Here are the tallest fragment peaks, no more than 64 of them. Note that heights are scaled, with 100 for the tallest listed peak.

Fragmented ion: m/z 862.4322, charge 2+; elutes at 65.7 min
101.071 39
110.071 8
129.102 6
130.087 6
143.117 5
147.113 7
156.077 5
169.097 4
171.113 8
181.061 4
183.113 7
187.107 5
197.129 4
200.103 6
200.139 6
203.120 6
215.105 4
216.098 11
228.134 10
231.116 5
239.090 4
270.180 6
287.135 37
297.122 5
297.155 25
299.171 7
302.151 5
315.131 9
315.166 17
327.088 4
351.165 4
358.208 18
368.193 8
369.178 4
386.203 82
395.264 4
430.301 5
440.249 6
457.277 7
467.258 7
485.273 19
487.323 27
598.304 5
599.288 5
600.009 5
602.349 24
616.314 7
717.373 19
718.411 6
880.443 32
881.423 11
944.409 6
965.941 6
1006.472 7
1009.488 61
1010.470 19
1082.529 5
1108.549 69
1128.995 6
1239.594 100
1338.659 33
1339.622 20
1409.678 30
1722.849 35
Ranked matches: {"VSQAVMVEYDN[Deamidated]GGLIK": "99%"}
Chemical formula: C75H122N18O26S
Bond coverage: 12 of 15
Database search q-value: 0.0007
Precursor neutral mass: 1722.850 Da
Order not shown by the fragments: V1-S2, G13-I15
Assignments:
101.071 39 Imm-Q
110.071 8 ?
129.102 6 y1-H2O
130.087 6 y1-NH3
143.117 5 internal AV-CO
147.113 7 y1
156.077 5 ?
169.097 4 b2-H2O
171.113 8 internal AV
181.061 4 ?
183.113 7 ?
187.107 5 b2
197.129 4 ?
200.103 6 internal QA
200.139 6 ?
203.120 6 internal VM-CO
215.105 4 ?
216.098 11 internal SQ
228.134 10 internal GGL
231.116 5 internal VM
239.090 4 ?
270.180 6 ?
287.135 37 internal SQA
297.122 5 ?
297.155 25 b3-H2O
299.171 7 internal QAV
302.151 5 internal AVM
315.131 9 ?
315.166 17 b3
327.088 4 ?
351.165 4 ?
358.208 18 a4
368.193 8 b4-H2O
369.178 4 b4-NH3
386.203 82 b4
395.264 4 ?
430.301 5 y4
440.249 6 ?
457.277 7 a5
467.258 7 b5-H2O
485.273 19 b5
487.323 27 y5
598.304 5 b6-H2O
599.288 5 b6-NH3
600.009 5 ?
602.349 24 y6
616.314 7 b6
717.373 19 y7
718.411 6 ?
880.443 32 y8
881.423 11 ?
944.409 6 ?
965.941 6 ?
1006.472 7 ?
1009.488 61 y9
1010.470 19 ?
1082.529 5 ?
1108.549 69 y10
1128.995 6 ?
1239.594 100 y11
1338.659 33 y12
1339.622 20 ?
1409.678 30 y13
1722.849 35 ?

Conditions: The specimen is from Drosophila melanogaster. Sample conditions: strain: w1118; material: sperm from seminal vesicles; time: 7 days old; medium: cornmeal medium. Peptides were produced with trypsin as the protease. The instrument used was Q Exactive.